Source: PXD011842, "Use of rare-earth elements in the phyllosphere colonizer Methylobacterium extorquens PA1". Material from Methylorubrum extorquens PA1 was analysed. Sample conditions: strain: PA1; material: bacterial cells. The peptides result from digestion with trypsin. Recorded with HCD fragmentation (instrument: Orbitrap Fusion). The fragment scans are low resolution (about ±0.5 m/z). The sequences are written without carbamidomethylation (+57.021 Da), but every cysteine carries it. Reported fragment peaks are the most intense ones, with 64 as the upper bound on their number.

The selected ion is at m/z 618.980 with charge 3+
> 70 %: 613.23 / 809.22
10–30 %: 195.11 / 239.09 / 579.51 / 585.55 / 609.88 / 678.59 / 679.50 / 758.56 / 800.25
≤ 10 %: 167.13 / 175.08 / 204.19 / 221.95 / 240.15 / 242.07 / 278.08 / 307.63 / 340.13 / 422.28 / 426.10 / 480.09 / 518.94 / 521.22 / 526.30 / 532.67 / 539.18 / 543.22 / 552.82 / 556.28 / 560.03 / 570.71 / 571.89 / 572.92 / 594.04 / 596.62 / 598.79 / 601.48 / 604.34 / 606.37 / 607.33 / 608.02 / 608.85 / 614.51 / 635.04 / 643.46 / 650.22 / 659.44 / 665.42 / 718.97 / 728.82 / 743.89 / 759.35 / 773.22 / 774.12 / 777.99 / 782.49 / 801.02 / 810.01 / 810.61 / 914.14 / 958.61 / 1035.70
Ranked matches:
1) THTCGAIRPSDVGQTVR (very high)
Mods: only the fixed ones
Elemental formula: C75H127N27O26S
Calculated mass: 1853.9166 Da
Matched intensity: 61%
Bonds covered: 8 of 16
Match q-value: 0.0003
Taxon: Methylorubrum extorquens
Interpreted peaks: 809.22 = y15^2, 613.23 = precursor-H2O^3, 758.56 = y14^2, 239.09 = b2, 579.51 = y16-H2O^3, 800.25 = y15-H2O^2 or y15-NH3^2, 585.55 = y16^3, 678.59 = y13^2, 958.61 = y9, 598.79 = b11^2, 175.08 = y1, 659.44 = y6, 539.18 = b5-H2O, 614.51 = y11^2, 340.13 = b3